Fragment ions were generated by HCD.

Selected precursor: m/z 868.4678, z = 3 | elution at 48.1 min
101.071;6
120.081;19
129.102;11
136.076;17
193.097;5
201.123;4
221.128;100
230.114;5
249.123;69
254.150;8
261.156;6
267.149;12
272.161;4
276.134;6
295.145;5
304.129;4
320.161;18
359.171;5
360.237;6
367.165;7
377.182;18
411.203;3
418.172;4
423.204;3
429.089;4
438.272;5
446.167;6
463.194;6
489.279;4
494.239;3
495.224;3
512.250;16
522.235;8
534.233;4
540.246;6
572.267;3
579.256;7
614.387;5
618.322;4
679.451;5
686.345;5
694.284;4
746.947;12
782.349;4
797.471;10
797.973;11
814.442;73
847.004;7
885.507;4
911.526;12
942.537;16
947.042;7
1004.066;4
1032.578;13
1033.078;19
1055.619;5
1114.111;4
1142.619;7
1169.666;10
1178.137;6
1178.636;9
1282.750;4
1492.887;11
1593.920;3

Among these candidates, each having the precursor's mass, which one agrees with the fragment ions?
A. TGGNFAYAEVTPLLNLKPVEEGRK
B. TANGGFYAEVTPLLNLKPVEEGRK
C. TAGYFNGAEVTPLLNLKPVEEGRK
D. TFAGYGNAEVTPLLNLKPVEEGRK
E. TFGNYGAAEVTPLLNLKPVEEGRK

Which one? D, TFAGYGNAEVTPLLNLKPVEEGRK. The b and y ions that match come to 16 for A, 16 for B, 19 for C, 25 for D and 18 for E.

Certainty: confident, 99%
Peak assignments:
immonium F: 120.081
y(1)-H2O+: 129.102
immonium Y: 136.076
int(VT): 201.123
a(2)+: 221.128
b(2)+: 249.123
int(FAG): 276.134
b(3)+: 320.161
b(4)-H2O+: 359.171
y(3)+: 360.237
b(4)+: 377.182
int(PLLN): 438.272
y(4)+: 489.279
a(5)+: 512.250
b(5)-H2O+: 522.235
b(5)+: 540.246
b(6)-H2O+: 579.256
y(5)+: 618.322
int(PLLNLK): 679.451
b(7)-NH3+: 694.284
y(13)++: 746.947
b(8)+: 782.349
y(14)++: 797.471
y(14)++ isotope: 797.973
y(7)+: 814.442
y(15)++: 847.004
y(16)++: 911.526
y(8)+: 942.537
y(17)++: 947.042
y(18)++: 1004.066
y(19)++: 1032.578
y(19)++ isotope: 1033.078
y(9)+: 1055.619
y(20)++: 1114.111
y(21)++: 1142.619
y(10)+: 1169.666
y(22)++: 1178.137
y(22)++ isotope: 1178.636
y(11)+: 1282.750
y(13)+: 1492.887
y(14)+: 1593.920